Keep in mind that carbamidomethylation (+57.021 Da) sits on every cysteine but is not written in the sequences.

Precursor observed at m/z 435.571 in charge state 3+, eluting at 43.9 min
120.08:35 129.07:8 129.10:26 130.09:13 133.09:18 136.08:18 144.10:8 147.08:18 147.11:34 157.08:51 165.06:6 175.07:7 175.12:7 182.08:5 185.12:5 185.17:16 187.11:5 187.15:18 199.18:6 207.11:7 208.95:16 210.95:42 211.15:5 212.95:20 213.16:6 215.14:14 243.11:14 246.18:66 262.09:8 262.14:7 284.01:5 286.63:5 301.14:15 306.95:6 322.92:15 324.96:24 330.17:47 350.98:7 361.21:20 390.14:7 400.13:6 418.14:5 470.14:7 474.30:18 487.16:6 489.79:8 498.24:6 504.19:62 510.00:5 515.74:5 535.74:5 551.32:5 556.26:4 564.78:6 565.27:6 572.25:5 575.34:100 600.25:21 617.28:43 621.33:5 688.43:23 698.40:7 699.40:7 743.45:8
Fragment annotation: 129.10 [y1-H2O], 130.09 [y1-NH3], 147.11 [y1], 187.15 [int(LT-CO)], 215.14 [int(LT)], 243.11 [b2], 246.18 [y2], 262.09 [int(M[+15.9949]N)], 330.17 [int(TLD)], 361.21 [y3], 390.14 [b3], 474.30 [y4], 504.19 [b4], 575.34 [y5], 600.25 [b5-NH3], 617.28 [b5], 688.43 [y6]
Hits: {"NQM[+15.9949]NLLTLDVK": "very high"}
Explained intensity: 52%
Protein's organism: Homo sapiens
Residues the ladder does not order: N1-Q2

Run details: Species: Homo sapiens. Proteins were proteolysed with trypsin. For these spectra the fragmentation method was HCD.